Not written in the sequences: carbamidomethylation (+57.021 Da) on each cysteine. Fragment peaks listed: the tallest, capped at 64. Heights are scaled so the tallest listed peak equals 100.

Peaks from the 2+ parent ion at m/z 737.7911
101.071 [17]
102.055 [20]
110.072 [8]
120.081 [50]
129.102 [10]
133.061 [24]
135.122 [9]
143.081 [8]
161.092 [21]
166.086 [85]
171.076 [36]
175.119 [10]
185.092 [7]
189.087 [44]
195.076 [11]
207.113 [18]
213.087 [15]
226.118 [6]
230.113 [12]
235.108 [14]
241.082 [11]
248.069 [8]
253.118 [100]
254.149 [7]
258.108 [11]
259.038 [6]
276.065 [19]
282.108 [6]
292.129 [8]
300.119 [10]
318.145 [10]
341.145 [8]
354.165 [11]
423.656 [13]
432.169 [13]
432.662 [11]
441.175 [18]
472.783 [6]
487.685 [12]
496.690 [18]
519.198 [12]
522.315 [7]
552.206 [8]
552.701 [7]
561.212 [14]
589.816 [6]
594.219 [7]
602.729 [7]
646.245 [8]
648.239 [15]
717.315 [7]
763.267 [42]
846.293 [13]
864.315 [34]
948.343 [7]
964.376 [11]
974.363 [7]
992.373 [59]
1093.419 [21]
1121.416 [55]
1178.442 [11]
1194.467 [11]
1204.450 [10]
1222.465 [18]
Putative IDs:
#1 DCSREDTQETSF (0.99)
Mods: only the fixed ones
Theoretical neutral mass: 1473.5678 Da
Bond coverage: 9 of 11
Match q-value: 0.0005
Organism: Mus musculus
Peptide ends: one end was not made by the enzyme
Order not fixed by the main ion series: D1-C2, S3-R4
Matched peaks: immonium Q = 101.071; immonium E = 102.055; immonium F = 120.081; int(TS-28) = 161.092; y1 = 166.086; int(TS-18) = 171.076; int(TS) = 189.087; int(TQ) = 230.113; y2-18 = 235.108; a2 = 248.069; y2 = 253.118; int(QE) = 258.108; b2 = 276.065; y3 = 354.165; b7-18^2+ = 423.656; b7^2+ = 432.662; b8-18^2+ = 487.685; b8^2+ = 496.690; b4 = 519.198; b9-18^2+ = 552.206; b9-17^2+ = 552.701; b9^2+ = 561.212; b10-18^2+ = 602.729; b11-18^2+ = 646.245; b5 = 648.239; b6 = 763.267; b7 = 864.315; a8 = 964.376; b8-18 = 974.363; b8 = 992.373; a9 = 1093.419; b9 = 1121.416; a10 = 1194.467; b10-18 = 1204.450; b10 = 1222.465

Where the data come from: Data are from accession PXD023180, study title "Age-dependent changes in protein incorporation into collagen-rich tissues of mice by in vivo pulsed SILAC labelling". The specimen is from Mus musculus. The peptides result from digestion with trypsin. The method of fragmentation was HCD.